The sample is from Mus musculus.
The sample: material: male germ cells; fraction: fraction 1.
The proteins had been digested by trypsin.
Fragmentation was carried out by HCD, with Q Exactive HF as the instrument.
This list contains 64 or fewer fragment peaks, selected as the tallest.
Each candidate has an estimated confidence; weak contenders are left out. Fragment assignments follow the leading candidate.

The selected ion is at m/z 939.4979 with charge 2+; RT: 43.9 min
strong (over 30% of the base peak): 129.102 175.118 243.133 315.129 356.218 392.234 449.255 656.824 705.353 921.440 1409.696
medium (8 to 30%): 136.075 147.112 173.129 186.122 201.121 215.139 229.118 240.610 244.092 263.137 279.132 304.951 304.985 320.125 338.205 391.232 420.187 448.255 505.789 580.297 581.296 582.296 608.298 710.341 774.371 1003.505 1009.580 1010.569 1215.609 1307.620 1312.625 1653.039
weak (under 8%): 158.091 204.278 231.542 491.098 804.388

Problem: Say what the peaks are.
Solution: 175.12: y1 +R | 774.37: y7 | 1003.51: y9 +TK | 1215.61: y11 +PD | 608.30: y11 2+ | 1312.63: y12 +P | 656.82: y12 2+ | 1409.70: y13 +P | 705.35: y13 2+ | 243.13: b2 +EL | 356.22: b3 +L | 158.09: y1-NH3 | 338.21: b3-H2O | 215.14: a2

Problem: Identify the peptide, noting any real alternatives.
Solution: ELLLPPPDTKPGQTESR
Reliability: secure, 99%
Next best: nothing close

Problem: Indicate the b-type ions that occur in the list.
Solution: b2 and b3.

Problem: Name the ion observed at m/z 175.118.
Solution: mz=175.118; ion=y1; description=the last residue (R), charge 1+

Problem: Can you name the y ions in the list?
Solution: y1, y7, y9, y11, y12 and y13.